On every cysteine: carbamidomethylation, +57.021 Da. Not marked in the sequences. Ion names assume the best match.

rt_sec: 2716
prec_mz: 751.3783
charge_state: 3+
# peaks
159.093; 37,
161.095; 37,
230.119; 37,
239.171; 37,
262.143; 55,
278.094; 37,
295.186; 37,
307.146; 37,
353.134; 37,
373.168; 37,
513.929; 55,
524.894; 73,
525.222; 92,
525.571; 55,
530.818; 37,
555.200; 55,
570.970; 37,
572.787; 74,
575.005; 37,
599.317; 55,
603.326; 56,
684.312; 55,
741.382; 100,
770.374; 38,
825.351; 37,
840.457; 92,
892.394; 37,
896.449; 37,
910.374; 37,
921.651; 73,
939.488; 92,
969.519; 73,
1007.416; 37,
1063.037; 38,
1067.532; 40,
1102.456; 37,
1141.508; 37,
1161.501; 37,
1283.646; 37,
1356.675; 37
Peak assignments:
* 262.143 = y2+
* 603.326 = y5+
* 939.488 = y9+
* 1067.532 = y11+
* 1283.646 = y13+
* 599.317 = b5+
* 741.382 = b7+
* 840.457 = b8+
* 969.519 = b9+
* 373.168 = y3-H2O+
* 684.312 = b14-NH3++
Assignment: DRVLDAAVESEGAAGHAIVEDK - 90%
Formula: C94H154N28O36; Calculated monoisotopic mass: 2251.1081 Da; Intensity explained: 35%; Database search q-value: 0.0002; Neutral mass: 2251.113 Da; Order taken from the database: D1-D5, S10-E11, G12-A13, A14-A17, I18-E20, D21-K22

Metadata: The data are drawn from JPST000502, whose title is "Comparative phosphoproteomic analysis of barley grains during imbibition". Recorded for this sample: organism: Hordeum vulgare; strain: Golden Promise; material: embryo; extract: phosphopeptide enrichment (HAMMOC, titania). Digest: trypsin. Source instrument: TripleTOF 5600.